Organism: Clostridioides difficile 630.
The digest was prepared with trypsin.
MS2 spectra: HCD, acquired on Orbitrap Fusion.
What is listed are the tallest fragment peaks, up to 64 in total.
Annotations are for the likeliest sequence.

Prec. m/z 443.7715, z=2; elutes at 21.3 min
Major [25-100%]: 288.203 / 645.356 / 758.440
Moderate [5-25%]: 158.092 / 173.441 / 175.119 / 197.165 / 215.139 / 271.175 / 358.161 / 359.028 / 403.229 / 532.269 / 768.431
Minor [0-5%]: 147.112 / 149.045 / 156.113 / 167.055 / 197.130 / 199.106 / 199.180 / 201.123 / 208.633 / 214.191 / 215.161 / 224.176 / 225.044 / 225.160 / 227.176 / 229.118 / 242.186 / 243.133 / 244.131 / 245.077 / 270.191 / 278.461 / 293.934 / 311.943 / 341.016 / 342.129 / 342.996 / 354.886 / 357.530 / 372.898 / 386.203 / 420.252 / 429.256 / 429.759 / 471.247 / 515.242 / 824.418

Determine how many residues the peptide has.
The peptide is 7 residues long.

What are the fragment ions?
158.092 y1-NH3+; 175.119 y1+; 199.180 internal II-CO; 201.123 internal DL-CO; 214.191 a2+; 215.139 internal IE-CO; 224.176 b2-H2O+; 225.160 b2-NH3+; 227.176 internal II; 229.118 internal DL; 242.186 b2+; 243.133 internal IE; 245.077 internal ED; 270.191 y2-H2O+; 271.175 y2-NH3+; 288.203 y2+; 358.161 internal IED; 386.203 y3-NH3+; 403.229 y3+; 471.247 internal IIED; 515.242 y4-NH3+; 532.269 y4+; 645.356 y5+; 758.440 y6+

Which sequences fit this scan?
KIIEDLR
Confidence: firm

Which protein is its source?
GTPase Era (era, Q182C3), residues 103 to 109.

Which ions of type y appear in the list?
y1, y2, y3, y4, y5 and y6.

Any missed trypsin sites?
1 missed: after K1.

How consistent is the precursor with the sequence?
Compared with the calculated m/z (443.7715), the error amounts to +0.1 ppm.